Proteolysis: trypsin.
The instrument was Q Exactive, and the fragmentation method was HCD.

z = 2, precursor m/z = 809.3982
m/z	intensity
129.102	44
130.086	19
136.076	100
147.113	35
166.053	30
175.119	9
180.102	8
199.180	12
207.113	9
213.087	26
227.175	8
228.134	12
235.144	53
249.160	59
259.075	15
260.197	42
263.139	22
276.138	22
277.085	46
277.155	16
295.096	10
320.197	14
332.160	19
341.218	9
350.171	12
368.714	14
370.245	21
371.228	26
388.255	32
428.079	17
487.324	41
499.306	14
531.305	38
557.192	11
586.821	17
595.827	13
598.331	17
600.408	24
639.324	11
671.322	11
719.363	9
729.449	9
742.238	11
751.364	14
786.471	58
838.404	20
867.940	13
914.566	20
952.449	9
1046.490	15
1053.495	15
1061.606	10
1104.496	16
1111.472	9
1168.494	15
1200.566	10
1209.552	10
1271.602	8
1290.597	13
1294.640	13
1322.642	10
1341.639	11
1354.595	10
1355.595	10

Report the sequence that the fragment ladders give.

The precursor is at m/z 809.3982, its charge is 2+, and its neutral mass is 1616.782 Da.

y-ion series, C-terminus onward, starting at 19.018 (water plus a proton):
y1 147.113: +128.095 = K
y2 260.197: +113.084 = L/I
y3 388.255: +128.058 = Q
y4 487.324: +99.069 = V
y5 600.408: +113.084 = L/I
y6 729.449: +129.041 = E
y7 786.471: +57.022 = G
y8 914.566: +128.095 = K
y9 1061.606: +147.040 = M(+15.99)
y(n) 1341.639: +280.033 = residues left unassigned
MH+ - last y ion: 276.15 = maybe L/I + Y; order not shown

b series, N-terminal end first, starting from the mass of a proton (1.007):
b2 277.155: +276.148 = maybe L/I + Y; order not shown
b(n) 557.192: +280.037 = residues left unassigned

These steps get as far as <276.148><280.037>M[Oxidation]KGELVQLK, leaving the gaps open. Any L could be I.

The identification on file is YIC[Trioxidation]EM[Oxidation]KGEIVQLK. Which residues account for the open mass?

276.148 = YI (calculated 276.147)
280.037 = C[Trioxidation]E (calculated 280.037)
Total: 1616.779 Da calculated, 1616.782 Da from the precursor.

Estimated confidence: probable
Peaks accounted for: 129.102 = y(1)-H2O, 130.086 = y(1)-NH3, 136.076 = imm(Y), 147.113 = y(1), 228.134 = internal VQ, 249.160 = a(2), 259.075 = internal EM[Oxidation]-H2O, 260.197 = y(2), 276.138 = internal M[Oxidation]K, 277.085 = internal EM[Oxidation], 277.155 = b(2), 341.218 = internal IVQ, 370.245 = y(3)-H2O, 371.228 = y(3)-NH3, 388.255 = y(3), 428.079 = internal C[Trioxidation]EM[Oxidation], 487.324 = y(4), 499.306 = y(9)-CH4SO 2+, 531.305 = y(9) 2+, 557.192 = b(4), 586.821 = y(10)-H2O 2+, 595.827 = y(10) 2+, 600.408 = y(5), 639.324 = y(11)-CH4SO 2+, 671.322 = y(11) 2+, 729.449 = y(6), 786.471 = y(7), 914.566 = y(8), 1061.606 = y(9), 1341.639 = y(11)